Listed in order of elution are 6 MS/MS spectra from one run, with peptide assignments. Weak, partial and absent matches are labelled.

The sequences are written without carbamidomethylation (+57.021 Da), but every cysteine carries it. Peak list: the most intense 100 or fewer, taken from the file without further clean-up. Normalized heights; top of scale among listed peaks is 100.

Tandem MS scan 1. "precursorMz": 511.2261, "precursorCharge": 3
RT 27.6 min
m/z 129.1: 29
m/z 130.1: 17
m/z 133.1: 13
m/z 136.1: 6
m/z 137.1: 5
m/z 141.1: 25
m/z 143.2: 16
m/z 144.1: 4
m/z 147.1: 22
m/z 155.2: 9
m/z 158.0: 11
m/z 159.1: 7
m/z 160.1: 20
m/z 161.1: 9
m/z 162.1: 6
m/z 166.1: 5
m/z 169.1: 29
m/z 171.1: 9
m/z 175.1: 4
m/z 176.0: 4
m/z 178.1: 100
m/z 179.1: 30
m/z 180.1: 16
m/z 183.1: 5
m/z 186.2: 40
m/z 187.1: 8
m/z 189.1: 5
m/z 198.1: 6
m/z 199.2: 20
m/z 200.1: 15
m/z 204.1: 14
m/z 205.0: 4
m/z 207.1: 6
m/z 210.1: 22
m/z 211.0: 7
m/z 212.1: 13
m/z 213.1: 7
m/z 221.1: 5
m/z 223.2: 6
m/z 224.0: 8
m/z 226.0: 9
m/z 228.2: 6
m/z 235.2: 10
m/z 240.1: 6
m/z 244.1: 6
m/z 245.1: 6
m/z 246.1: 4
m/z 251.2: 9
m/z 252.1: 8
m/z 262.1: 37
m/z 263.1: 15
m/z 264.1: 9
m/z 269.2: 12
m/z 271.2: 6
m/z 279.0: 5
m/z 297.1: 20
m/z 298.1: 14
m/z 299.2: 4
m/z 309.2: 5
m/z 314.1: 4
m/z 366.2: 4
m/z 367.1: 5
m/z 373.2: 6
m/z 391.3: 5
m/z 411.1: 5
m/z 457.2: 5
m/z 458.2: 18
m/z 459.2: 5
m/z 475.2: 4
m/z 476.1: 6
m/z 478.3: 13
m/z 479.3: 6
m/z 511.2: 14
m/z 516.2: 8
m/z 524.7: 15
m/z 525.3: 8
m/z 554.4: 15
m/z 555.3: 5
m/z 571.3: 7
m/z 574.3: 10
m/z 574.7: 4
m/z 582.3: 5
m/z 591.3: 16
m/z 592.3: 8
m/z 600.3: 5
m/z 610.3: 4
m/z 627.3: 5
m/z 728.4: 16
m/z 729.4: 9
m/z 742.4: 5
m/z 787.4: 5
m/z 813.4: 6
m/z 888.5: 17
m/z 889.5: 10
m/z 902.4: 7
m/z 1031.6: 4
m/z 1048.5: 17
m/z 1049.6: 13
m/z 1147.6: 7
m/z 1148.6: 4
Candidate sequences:
1) ANAGAVCCHLSEDK, probability 99%
Formula: C60H98N20O23S2; Monoisotopic mass: 1530.6555 Da; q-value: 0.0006; Precursor neutral mass: 1530.656 Da
Explained peaks: y1-H2O or b3++ (129.1), y1 (147.1), b2-NH3 (169.1), b2 (186.2), y2 (262.1), y7+++ or b4-NH3 (297.1), y3-H2O (373.2), y3 (391.3), y4 (478.3), y8++ (524.7), b11++ (571.3), y9++ (574.3), y5 (591.3), y5 13C (592.3), y6 (728.4), y6 13C (729.4), b8-NH3 (787.4), y7 (888.5), y7 13C (889.5), y8 (1048.5), y8 13C (1049.6), y9 (1147.6), y9 13C (1148.6)

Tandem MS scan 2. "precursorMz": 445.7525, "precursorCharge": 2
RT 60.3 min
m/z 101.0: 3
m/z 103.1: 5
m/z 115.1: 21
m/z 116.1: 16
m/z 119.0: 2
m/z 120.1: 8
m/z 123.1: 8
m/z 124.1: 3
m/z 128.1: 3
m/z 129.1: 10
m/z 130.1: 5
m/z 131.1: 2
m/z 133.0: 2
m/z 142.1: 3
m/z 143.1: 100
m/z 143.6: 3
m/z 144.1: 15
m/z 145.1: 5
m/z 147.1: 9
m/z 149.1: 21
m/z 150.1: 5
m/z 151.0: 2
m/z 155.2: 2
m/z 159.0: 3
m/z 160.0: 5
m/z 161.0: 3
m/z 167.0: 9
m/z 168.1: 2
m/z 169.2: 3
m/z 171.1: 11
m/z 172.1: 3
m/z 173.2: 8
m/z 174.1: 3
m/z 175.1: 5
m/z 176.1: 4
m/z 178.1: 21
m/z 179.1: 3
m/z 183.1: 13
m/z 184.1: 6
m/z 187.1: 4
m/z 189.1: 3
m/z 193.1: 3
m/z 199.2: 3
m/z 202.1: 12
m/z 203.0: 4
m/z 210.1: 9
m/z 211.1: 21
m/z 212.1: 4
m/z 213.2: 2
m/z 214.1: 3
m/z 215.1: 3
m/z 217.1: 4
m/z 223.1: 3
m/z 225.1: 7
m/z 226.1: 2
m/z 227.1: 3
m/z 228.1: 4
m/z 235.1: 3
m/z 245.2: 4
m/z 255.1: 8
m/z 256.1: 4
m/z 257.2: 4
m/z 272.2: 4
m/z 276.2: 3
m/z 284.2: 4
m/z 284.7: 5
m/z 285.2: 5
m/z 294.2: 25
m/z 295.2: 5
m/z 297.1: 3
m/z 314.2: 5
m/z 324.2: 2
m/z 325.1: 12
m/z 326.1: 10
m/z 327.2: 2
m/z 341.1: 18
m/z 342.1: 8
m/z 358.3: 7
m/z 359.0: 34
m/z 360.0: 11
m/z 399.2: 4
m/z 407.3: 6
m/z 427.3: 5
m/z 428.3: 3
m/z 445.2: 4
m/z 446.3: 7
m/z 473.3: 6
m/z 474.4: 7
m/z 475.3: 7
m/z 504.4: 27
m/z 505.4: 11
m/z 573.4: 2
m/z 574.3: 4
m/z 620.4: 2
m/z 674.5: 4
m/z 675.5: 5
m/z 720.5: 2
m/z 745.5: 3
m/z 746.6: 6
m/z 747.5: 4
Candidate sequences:
1) GITDPLFK, probability 80%
Precursor neutral mass: 889.490 Da
Explained peaks: imm(F) (120.1), y1-H2O (129.1), a2 (143.1), y1 (147.1), b2 (171.1), b3 (272.2), y2 (294.2), y3 (407.3), y4 (504.4), y4 13C (505.4)

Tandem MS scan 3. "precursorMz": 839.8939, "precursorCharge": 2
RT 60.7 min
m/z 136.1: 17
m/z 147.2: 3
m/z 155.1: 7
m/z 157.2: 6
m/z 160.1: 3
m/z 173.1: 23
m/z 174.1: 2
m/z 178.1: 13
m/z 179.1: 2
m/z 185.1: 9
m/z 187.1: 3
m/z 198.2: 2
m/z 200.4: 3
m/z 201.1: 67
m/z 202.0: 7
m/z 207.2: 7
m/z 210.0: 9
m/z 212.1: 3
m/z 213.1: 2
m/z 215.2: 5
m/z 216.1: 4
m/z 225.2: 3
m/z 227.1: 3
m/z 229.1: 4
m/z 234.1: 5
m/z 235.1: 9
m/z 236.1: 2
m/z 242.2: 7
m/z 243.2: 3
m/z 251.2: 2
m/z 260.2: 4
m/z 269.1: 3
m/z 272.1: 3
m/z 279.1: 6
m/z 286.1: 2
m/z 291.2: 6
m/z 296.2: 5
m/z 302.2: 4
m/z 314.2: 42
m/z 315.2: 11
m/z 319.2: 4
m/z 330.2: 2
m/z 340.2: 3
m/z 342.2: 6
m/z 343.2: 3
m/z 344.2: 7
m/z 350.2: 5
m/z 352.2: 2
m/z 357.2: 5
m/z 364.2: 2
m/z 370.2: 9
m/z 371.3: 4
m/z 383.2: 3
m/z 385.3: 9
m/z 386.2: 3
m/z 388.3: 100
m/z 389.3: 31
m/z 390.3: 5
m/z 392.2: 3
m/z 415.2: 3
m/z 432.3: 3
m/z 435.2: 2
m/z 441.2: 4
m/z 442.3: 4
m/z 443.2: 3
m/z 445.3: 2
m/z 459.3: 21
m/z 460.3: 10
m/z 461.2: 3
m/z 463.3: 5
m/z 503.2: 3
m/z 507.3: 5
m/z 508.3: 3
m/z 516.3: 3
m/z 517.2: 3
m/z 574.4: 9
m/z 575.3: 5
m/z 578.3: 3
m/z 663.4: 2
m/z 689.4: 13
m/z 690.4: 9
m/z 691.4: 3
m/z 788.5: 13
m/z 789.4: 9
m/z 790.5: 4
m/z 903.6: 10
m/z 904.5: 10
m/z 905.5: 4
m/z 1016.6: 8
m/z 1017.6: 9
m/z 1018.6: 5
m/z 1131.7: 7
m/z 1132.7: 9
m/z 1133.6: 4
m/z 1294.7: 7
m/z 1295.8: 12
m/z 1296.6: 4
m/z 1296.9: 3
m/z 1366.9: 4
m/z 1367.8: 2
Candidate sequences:
1) AELAYDLDVDDAPGSK, probability 99%
Formula: C72H111N17O29; Monoisotopic mass: 1677.7734 Da; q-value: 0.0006; Precursor neutral mass: 1677.773 Da
Explained peaks: imm(Y) (136.1), y1 (147.2), a2 (173.1), b2 (201.1), y2 (234.1), y3 (291.2), b3-H2O (296.2), b3 (314.2), a4 (357.2), y4-H2O (370.2), b4 (385.3), b4 13C (386.2), y4 (388.3), y4 13C (389.3), y5 (459.3), y6 (574.4), b6 (663.4), y7 (689.4), y8 (788.5), y9 (903.6), y10 (1016.6), y11 (1131.7), y12 (1294.7)

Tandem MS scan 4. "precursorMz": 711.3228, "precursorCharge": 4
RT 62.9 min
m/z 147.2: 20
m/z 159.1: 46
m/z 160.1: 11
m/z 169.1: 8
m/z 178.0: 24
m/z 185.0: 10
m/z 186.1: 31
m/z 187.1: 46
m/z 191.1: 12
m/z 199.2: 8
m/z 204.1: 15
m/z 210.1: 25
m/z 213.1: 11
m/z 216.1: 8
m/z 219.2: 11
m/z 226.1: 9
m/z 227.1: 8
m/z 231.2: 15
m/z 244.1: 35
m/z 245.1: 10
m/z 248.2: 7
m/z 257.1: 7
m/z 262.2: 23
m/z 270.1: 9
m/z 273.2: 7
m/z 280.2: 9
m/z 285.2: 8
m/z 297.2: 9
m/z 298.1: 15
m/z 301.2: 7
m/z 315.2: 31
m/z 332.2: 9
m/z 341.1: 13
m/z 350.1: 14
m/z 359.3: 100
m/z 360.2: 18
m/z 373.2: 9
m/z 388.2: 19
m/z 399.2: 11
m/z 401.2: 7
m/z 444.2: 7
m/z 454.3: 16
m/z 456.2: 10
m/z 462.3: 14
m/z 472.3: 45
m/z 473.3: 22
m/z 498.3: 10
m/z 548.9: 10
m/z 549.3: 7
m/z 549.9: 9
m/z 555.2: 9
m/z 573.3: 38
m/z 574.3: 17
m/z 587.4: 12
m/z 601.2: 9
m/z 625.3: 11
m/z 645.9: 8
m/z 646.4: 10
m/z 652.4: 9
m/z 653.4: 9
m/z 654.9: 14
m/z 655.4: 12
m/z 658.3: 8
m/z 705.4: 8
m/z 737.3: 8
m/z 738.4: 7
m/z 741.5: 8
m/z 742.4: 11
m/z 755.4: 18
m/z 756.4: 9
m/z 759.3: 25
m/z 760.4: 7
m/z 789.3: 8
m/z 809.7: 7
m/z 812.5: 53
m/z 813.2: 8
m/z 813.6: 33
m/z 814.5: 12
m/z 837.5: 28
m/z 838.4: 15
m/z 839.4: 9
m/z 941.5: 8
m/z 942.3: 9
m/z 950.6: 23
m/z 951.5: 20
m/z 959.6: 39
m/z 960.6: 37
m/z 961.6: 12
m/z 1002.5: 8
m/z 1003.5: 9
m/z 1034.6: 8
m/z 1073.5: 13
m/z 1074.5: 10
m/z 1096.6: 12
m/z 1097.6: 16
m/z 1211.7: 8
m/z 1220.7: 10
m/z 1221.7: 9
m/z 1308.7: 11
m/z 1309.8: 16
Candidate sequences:
1) ADQFANEWGQSGKDPN(deam)HFGPADLPDK, probability 90%
Formula: C125H176N34O43; Monoisotopic mass: 2841.2631 Da; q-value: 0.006; Precursor neutral mass: 2841.262 Da
Explained peaks: y1 (147.2), imm(W) (159.1), b2-H2O (169.1), b2 (187.1), y2-H2O (244.1), y2 (262.2), b3-H2O (297.2), b3 (315.2), y3 (359.3), y3 13C (360.2), b4-H2O (444.2), y4-H2O (454.3), b4 (462.3), y4 (472.3), y10++ (548.9), y5 (587.4), y12++ (654.9), y6 (658.3), y7 (755.4), y7 13C (756.4), y8 (812.5), y9 (959.6), b9-NH3 (1002.5), y10 (1096.6), y11 (1211.7), y12 (1308.7)

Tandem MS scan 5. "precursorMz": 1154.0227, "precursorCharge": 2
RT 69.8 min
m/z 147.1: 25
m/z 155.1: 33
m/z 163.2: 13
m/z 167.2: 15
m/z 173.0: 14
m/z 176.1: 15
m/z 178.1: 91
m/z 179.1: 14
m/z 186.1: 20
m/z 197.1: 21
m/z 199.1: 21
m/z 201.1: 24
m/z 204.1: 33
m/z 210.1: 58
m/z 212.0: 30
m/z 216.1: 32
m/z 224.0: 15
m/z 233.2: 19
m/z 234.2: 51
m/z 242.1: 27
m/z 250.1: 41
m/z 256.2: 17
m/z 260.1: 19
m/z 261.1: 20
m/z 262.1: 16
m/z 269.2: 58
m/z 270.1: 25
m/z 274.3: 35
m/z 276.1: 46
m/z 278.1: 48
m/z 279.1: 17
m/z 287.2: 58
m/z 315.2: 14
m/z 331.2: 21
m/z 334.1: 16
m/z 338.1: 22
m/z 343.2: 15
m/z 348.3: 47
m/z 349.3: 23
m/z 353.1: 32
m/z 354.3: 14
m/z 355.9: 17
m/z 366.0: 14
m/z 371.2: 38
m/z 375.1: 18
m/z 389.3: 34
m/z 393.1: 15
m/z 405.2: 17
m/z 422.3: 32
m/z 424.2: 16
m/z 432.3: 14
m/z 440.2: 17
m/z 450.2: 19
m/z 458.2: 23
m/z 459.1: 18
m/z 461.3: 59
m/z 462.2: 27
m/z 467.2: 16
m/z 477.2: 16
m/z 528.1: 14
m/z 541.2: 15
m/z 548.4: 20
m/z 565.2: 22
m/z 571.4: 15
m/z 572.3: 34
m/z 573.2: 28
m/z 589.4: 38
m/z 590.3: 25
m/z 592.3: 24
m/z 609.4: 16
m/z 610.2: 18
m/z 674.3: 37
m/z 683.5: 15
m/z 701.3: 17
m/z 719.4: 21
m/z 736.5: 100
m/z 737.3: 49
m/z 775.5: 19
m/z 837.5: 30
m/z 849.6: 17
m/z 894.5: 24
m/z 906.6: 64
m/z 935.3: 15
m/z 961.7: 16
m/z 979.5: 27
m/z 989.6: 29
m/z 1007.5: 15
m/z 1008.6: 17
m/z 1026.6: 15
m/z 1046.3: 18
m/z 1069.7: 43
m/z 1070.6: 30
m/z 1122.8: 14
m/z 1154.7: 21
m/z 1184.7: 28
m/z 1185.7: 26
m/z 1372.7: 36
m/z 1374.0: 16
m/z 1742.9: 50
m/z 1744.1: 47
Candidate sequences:
1) ATNYN(deam)PGSESTDYGIFQINSK, probability 95%
Formula: C100H147N25O38; Monoisotopic mass: 2306.0339 Da; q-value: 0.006; Precursor neutral mass: 2306.031 Da
Explained peaks: y1 (147.1), b2 (173.0), y2 (234.2), b3-H2O (269.2), b3 (287.2), y3-NH3 (331.2), y3 (348.3), a4 (422.3), b4-H2O (432.3), b4 (450.2), y4 (461.3), b5 (565.2), y5-H2O (571.4), y5 (589.4), b7-H2O (701.3), b7 or y6-NH3 (719.4), y6 (736.5), y6 13C (737.3), y7 (849.6), y8 (906.6), y9 (1069.7), y9 13C (1070.6), y10 (1184.7), y10 13C (1185.7), y12 (1372.7), y16 (1742.9), y16 13C (1744.1)

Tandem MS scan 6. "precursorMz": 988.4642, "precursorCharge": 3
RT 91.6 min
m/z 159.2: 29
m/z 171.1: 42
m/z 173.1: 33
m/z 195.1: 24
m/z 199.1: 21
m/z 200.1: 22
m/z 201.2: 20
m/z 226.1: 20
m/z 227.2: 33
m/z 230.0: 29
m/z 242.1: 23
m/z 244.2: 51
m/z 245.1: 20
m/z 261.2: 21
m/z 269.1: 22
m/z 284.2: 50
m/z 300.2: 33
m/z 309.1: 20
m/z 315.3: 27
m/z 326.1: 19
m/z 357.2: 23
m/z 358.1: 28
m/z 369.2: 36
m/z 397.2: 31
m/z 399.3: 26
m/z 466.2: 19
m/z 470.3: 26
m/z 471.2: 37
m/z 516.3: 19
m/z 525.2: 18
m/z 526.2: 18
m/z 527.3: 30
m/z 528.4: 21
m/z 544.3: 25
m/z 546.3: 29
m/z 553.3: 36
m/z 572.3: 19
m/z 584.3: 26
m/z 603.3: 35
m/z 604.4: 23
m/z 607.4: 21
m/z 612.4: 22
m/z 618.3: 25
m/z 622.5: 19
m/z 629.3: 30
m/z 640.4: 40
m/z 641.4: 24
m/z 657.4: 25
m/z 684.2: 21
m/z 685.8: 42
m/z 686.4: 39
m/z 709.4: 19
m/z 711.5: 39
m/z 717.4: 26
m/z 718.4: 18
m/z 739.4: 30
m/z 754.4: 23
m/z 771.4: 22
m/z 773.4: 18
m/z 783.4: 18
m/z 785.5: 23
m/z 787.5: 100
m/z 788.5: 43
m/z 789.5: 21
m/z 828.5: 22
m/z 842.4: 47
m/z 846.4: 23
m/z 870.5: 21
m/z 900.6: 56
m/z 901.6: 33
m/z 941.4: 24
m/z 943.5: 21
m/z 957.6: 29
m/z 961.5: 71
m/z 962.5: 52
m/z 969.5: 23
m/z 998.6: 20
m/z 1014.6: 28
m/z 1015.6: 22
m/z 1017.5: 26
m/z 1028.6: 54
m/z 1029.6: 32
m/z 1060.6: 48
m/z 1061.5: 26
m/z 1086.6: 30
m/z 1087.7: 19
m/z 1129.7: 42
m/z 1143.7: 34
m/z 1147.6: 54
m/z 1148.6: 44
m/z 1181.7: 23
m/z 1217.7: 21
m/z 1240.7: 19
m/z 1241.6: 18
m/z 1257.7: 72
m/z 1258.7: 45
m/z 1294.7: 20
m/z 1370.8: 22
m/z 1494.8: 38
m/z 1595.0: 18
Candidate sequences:
1) KDPEGLFLQDNIVAEFSVDENGHMSAT, probability 99%
Formula: C128H195N33O46S; Monoisotopic mass: 2962.3655 Da; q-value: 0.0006; Precursor neutral mass: 2962.371 Da
Explained peaks: b3++ (171.1), b2-H2O (226.1), b2 (244.2), b4 (470.3), b5 (527.3), y5 (546.3), b10++ (572.3), y6 (603.3), b6-H2O (622.5), b11++ (629.3), b6 (640.4), y7 (717.4), b7 (787.5), b7 13C (788.5), y8 (846.4), b8 (900.6), b8 13C (901.6), y9 (961.5), y9 13C (962.5), b9 (1028.6), b9 13C (1029.6), y10 (1060.6), y10 13C (1061.5), b10 (1143.7), y11 (1147.6), y11 13C (1148.6), b11-NH3 (1240.7), b11-NH3 13C (1241.6), b11 (1257.7), b11 13C (1258.7), y12 (1294.7), b12 (1370.8), y14 (1494.8)

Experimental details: Protease used: trypsin. Fragmented using HCD. Fragment tolerance: 0.5 m/z.